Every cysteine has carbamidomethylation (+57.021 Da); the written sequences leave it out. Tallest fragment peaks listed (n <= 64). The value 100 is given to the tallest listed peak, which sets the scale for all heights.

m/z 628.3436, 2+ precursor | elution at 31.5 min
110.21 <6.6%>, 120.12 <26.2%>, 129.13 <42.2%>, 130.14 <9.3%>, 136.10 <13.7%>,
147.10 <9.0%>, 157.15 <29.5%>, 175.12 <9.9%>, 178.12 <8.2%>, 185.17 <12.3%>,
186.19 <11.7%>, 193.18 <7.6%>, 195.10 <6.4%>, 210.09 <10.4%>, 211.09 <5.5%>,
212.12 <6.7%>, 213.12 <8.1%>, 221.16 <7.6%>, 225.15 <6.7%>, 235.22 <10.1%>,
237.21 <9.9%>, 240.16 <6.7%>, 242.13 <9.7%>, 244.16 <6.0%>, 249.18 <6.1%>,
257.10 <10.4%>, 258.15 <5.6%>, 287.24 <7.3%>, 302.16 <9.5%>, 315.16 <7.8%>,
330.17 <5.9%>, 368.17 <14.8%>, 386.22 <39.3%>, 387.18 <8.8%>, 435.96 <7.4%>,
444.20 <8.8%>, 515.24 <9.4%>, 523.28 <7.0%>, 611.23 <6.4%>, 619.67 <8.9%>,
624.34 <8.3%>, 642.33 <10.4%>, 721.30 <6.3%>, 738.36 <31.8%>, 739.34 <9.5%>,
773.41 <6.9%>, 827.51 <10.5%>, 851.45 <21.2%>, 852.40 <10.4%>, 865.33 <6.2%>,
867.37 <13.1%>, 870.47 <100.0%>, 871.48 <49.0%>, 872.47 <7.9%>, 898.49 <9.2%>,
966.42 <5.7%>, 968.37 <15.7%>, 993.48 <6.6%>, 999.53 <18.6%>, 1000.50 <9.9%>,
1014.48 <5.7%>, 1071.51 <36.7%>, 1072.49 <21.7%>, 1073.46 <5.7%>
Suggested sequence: AGKEPGLQ[Deamidated]IWR, very likely, 90%
Modified residues: deamidation on Q8
Molecular formula: C57H90N16O16
Calculated mass: 1254.6721 Da
Matched intensity: 44%
Backbone bonds with an ion: 5 of 10
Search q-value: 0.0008
Matched peaks:
m/z 129.13: b2
m/z 157.15: y1-H2O
m/z 175.12: y1
m/z 240.16: b3-NH3
m/z 242.13: b5++
m/z 257.10: b3
m/z 368.17: b4-H2O
m/z 386.22: b4
m/z 387.18: b4 isotope
m/z 435.96: y7++
m/z 523.28: b6-NH3
m/z 619.67: p-H2O++
m/z 773.41: y6
m/z 870.47: y7
m/z 871.48: y7 isotope
m/z 999.53: y8
m/z 1000.50: y8 isotope

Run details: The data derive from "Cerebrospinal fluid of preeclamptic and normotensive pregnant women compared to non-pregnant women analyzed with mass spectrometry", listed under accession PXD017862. Sample: Homo sapiens. Experimental condition: material: cerebrospinal fluid. Digestion: trypsin. Tandem mass spectra were obtained on Orbitrap Fusion Lumos by means of HCD fragmentation. MS2 resolution: low (0.5 m/z tolerance).